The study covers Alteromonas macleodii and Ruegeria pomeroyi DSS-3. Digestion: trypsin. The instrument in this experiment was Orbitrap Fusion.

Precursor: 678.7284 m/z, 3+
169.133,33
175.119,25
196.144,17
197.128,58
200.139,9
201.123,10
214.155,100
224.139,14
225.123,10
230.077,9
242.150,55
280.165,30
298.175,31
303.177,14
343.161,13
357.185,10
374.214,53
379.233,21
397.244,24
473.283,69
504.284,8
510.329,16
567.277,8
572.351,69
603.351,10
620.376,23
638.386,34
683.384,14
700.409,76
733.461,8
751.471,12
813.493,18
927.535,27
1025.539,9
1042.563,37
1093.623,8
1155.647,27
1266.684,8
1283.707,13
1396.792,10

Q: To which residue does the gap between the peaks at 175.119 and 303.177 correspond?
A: The residue mass of glutamine (Q) is 128.059, which matches the gap of 128.058.

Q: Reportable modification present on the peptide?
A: No, nothing to report.

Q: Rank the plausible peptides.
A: QIPVTVLQLDNLQVVAQR 99%

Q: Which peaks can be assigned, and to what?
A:
y1 175.119
y2 303.177
y3 374.214
y4 473.283
y5 572.351
y6 700.409
y7 813.493
y8 927.535
y9 1042.563
y10 1155.647
y11 1283.707
y12 1396.792
b2 242.150
b6 638.386
b7 751.471
y3-NH3 357.185
y6-NH3 683.384
y9-NH3 1025.539
y11-NH3 1266.684
b2-H2O 224.139
b2-NH3 225.123
b6-H2O 620.376
b7-H2O 733.461
a2 214.155
int PV-CO 169.133
int PV 197.128
int VT 201.123
int DN 230.077
int PVT-H2O 280.165
int PVT 298.175
int LDN 343.161
int PVTV 397.244
int PVTVL 510.329

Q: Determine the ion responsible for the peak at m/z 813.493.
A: m/z 813.493 represents y7, namely the last 7 residues (LQVVAQR), charge 1+.

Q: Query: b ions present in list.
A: b2, b6 and b7.

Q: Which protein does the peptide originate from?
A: Large ribosomal subunit protein uL3 (rplC, Q5LLU6, Ruegeria pomeroyi), residues 22 to 39.

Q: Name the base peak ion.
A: The peak at m/z 214.155 comes from a2, that is, the first 2 residues (QI), charge 1+, minus CO.